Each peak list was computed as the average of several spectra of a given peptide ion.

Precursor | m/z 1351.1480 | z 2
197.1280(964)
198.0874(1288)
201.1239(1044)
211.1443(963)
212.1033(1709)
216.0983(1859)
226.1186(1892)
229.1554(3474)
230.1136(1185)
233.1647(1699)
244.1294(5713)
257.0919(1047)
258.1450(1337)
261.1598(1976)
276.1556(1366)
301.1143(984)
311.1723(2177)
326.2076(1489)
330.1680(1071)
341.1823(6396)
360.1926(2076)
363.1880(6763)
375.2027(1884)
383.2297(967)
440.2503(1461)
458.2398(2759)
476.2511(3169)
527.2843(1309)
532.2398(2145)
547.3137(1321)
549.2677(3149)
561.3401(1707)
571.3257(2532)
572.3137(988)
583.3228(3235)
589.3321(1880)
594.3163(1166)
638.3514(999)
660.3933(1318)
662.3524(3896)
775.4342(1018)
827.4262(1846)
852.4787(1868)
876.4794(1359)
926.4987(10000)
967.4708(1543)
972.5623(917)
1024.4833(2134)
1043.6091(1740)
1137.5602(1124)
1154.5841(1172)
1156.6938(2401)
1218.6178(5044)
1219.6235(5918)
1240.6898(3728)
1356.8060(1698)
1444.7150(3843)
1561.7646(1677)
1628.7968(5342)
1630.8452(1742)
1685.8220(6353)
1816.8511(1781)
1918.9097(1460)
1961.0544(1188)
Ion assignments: 233.1647 a(2); 258.1450 y(2)-18; 261.1598 b(2); 276.1556 y(2); 363.1880 y(3); 375.2027 b(3); 458.2398 b(4)-18; 476.2511 b(4); 532.2398 y(4)-17; 549.2677 y(4); 561.3401 a(5); 571.3257 b(5)-18; 572.3137 b(5)-17; 589.3321 b(5); 662.3524 y(5); 775.4342 y(6); 876.4794 y(7); 1137.5602 y(9)
ID: FLNTLYTM[Oxidation]GPSPEPNM[Oxidation]TILWSEK
Confidence: 70%
Next best: FLNTLYTM[Oxidation]GP[Oxidation]SPEPNMTILWSEK, 30%
Source protein: Formate acetyltransferase 1 (pflB, P09373); Residues: 357-379; Organism: Escherichia coli

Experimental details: Sample species: Escherichia coli. Peptide fragmentation: HCD.